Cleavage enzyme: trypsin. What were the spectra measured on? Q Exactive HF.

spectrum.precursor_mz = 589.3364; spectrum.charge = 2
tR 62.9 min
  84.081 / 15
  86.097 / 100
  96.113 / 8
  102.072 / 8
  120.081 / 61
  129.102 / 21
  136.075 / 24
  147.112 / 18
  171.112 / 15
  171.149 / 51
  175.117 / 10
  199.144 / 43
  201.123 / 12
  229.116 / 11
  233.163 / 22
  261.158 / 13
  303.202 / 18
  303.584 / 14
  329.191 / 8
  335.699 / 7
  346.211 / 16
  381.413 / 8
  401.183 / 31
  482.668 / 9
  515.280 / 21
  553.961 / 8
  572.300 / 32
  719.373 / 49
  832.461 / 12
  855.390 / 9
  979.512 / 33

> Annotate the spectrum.
imm(K-NH3) 84.081, imm(L/I) 86.097, imm(F) 120.081, y1-H2O 129.102, y1 147.112, a2 171.149, b2 199.144, int FI-CO 233.163, int FI 261.158, y2 303.202, b3 346.211, y4 515.280, y5 572.300, y6 719.373, y7 832.461, y8 979.512

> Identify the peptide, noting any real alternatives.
{"VVFIFGPDK[+27.9949]K": "90%"}

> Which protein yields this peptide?
Peroxiredoxin-6 (PRDX6, O77834), residues 133 to 142; number of other genes with the same peptide: 1.

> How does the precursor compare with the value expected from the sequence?
Error +3.4 ppm vs. calculated m/z 589.3344.

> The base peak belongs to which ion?
For m/z 86.097, the assignment is imm(L/I): the immonium ion of leucine or isoleucine.

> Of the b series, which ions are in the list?
b2 and b3.